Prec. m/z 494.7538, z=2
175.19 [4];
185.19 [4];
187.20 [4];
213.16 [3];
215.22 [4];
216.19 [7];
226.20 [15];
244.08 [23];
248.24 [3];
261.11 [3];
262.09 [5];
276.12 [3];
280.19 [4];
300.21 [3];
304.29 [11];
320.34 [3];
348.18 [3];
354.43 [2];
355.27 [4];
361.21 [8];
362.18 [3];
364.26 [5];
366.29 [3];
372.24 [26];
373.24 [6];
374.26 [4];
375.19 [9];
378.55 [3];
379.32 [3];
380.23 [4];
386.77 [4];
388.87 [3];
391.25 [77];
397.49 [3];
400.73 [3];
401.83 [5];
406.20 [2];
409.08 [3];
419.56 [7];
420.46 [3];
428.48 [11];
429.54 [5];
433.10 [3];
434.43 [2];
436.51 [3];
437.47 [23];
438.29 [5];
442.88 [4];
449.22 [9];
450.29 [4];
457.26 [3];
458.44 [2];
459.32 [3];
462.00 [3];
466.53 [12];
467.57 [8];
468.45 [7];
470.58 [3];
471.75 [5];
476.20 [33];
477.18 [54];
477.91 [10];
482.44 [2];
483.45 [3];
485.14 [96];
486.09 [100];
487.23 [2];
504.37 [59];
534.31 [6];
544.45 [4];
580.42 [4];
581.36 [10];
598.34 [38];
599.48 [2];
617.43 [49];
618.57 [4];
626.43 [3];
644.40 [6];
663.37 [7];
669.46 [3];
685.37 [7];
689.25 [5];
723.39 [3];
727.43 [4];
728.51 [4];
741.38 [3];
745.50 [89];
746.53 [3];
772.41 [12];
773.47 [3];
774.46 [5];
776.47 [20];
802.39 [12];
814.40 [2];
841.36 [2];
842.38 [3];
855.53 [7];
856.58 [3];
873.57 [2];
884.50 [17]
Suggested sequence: NEQILSER
P(correct): 50%
Competing matches: NEQLISER (confidence 50%)
Peak annotations for the leading candidate: precursor-H2O^2 at 486.09, y6 at 745.50, y3 at 391.25, y4 at 504.37, y5 at 617.43, b5 at 598.34, b3 at 372.24, b2 at 244.08, b2-H2O at 226.20, y2 at 304.29, b5-NH3 at 581.36, b6 at 685.37, a2 at 216.19, y6-H2O at 727.43, b3-NH3 at 355.27, b5-H2O at 580.42, y5 iso1 at 618.57, y1 at 175.19, y6 iso1 at 746.53, b7 at 814.40

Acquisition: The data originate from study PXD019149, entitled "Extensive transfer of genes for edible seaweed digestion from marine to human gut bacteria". The sample analysed here came from Bacteroides thetaiotaomicron. Conditions of this sample: strain: 3731. The sample was digested using trypsin. Recorded on LTQ Orbitrap Classic. Low-resolution MS/MS; allow 0.5 m/z on fragment masses.